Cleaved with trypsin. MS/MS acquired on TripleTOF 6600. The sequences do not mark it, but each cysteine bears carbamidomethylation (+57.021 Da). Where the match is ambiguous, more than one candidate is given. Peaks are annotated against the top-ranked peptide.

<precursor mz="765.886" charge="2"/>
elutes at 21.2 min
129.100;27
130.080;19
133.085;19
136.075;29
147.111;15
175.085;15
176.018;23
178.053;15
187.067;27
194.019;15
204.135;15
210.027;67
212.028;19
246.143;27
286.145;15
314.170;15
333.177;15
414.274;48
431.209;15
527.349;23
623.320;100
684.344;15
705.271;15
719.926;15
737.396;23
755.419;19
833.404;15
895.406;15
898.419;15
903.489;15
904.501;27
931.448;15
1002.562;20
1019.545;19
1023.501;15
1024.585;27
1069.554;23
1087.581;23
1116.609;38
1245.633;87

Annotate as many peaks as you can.
147.111: y1 +K; 204.135: y2 +G; 414.274: y4 +PI; 527.349: y5 +L; 904.501: y8 +DYV; 1019.545: y9 +D; 1245.633: y11 +PE; 623.320: y11²⁺; 286.145: b3 +GEV; 129.100: y1-H2O; 136.075: imm Y

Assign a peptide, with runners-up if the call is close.
* GEVPEDDYVLPIGK	0.99

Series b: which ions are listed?
b3.

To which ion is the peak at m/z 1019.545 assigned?
The peak at m/z 1019.545 comes from y9, that is, the last 9 residues (DDYVLPIGK), charge 1+.